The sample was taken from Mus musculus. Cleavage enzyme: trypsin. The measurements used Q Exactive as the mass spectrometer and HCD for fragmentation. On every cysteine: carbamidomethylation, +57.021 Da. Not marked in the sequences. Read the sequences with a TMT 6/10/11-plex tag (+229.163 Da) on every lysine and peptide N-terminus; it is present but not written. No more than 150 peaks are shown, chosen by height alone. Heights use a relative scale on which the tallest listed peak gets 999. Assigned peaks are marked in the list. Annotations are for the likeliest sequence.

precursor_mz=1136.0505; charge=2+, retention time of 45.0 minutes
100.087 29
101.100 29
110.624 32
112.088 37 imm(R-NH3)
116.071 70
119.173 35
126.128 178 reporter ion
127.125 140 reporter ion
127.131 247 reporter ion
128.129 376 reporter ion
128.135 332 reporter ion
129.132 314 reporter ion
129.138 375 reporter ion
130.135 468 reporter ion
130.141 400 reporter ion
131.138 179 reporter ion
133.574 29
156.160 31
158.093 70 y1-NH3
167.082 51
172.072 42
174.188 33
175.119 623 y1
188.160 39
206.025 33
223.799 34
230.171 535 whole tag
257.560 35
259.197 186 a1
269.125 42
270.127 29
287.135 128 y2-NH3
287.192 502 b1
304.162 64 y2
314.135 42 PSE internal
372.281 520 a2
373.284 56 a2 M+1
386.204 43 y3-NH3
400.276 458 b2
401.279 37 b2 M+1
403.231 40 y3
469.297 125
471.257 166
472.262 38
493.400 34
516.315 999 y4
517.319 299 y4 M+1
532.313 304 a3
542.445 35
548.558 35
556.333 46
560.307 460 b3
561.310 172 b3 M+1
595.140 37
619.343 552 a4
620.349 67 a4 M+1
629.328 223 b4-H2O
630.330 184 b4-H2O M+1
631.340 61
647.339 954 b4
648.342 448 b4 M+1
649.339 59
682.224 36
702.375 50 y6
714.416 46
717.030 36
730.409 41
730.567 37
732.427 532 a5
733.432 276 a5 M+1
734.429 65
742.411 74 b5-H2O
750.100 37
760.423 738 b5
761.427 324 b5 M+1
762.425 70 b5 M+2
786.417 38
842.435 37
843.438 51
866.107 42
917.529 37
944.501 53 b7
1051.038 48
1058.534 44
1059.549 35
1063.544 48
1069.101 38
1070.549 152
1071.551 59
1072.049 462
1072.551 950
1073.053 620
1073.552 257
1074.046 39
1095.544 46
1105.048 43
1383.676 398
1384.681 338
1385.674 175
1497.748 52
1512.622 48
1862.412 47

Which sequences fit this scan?
GLCSLPSETTM(ox)M(ox)ADIVER - 99%

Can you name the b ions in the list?
b1, b2, b3, b4, b5 and b7.

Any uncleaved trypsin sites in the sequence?
No missed cleavages.